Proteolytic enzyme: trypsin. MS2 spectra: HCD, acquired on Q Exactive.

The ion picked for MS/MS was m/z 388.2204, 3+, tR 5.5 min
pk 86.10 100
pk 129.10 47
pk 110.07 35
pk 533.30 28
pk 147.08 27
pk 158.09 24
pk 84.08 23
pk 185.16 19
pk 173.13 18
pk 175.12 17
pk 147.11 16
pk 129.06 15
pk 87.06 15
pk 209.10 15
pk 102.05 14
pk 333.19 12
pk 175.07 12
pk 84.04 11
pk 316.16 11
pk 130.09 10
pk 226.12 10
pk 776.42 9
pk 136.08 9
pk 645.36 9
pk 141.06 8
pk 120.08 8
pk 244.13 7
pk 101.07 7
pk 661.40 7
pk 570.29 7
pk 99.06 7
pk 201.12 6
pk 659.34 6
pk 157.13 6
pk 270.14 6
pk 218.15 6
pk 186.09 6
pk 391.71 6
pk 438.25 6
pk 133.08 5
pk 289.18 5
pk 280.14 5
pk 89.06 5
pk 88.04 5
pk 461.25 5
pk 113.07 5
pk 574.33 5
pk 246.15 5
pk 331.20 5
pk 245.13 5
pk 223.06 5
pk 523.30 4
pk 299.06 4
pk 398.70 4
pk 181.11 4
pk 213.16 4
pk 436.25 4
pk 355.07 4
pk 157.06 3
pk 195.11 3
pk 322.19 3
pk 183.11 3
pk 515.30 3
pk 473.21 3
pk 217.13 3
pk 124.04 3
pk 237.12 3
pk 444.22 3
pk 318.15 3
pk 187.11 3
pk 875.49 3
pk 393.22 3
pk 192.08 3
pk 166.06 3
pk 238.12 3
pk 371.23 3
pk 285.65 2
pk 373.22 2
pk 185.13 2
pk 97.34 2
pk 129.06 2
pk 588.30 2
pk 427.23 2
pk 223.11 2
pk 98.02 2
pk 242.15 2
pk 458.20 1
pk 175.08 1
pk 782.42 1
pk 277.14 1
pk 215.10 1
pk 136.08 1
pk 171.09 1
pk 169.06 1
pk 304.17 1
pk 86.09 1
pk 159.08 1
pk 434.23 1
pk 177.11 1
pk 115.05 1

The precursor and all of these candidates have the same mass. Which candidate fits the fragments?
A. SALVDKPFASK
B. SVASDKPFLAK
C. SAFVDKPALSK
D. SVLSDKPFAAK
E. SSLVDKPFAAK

E

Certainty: high
Ions assigned:
imm(L/I)	86.10
y1-H2O	129.10
y5	533.30
a2	147.08
imm(K-NH3)	84.08
y1	147.11
b2	175.07
internal-PFA	316.16
y1-NH3	130.09
y7	776.42
imm(F)	120.08
y6	661.40
y2-NH3	201.12
b3-H2O	270.14
y2	218.15
y8^2	438.25
y3	289.18
imm(D)	88.04
y6^2	331.20
y4	436.25
b2-H2O	157.06
y8	875.49
internal-KPF	373.22